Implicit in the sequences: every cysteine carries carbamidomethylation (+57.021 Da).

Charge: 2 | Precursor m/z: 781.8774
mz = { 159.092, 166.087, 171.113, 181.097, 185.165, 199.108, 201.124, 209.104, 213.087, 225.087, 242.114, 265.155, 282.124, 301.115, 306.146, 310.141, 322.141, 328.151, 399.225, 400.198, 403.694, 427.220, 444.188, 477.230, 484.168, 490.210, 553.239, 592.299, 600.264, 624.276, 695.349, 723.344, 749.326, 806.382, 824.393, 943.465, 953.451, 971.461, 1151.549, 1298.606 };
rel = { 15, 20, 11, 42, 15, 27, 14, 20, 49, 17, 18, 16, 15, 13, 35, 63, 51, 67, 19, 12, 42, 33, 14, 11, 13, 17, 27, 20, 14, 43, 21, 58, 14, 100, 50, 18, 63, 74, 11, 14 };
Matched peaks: 166.087 y1, 265.155 y2, 592.299 y5, 209.104 b2, 553.239 b5, 624.276 b6, 723.344 b7, 824.393 b8, 971.461 b9, 1298.606 b12, 806.382 b8-H2O, 403.694 b8-H2O 2+, 953.451 b9-H2O, 1151.549 b11-H2O, 695.349 a7, 943.465 a9, 171.113 internal AV, 181.097 internal PT-H2O, 199.108 internal PT, 201.124 internal VT, 310.141 internal PTE-H2O, 328.151 internal PTE, 427.220 internal PTEV
Candidate peptides: {"HATNEAVTFPTEVF": "99%"}
Elemental formula: C71H103N17O23
Share of listed intensity explained: 71%
Protein match: Major sperm protein (CELE_T23F11.2, Q22694)
Protein positions: 40-53
Neutral mass: 1561.740 Da
Order not fixed by the main ion series: H1-A2, T3-E5, P10-E12

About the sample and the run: Species sampled: Caenorhabditis elegans. Conditions of this sample: strain: syp-4::ha(ie29); gfp::cosa-1(meIs8); genotype: HA-tagged SYP-4, GFP-tagged COSA-1; material: meiotic nuclei from germline; time: young adult (48 hours after L1); medium: peptone-enriched nematode growth medium with E. coli OP50; treatment: bait: anti-HA antibody (SYP-4::HA); extract: anti-HA immunoprecipitation, in-gel digestion. The digestion used chymotrypsin.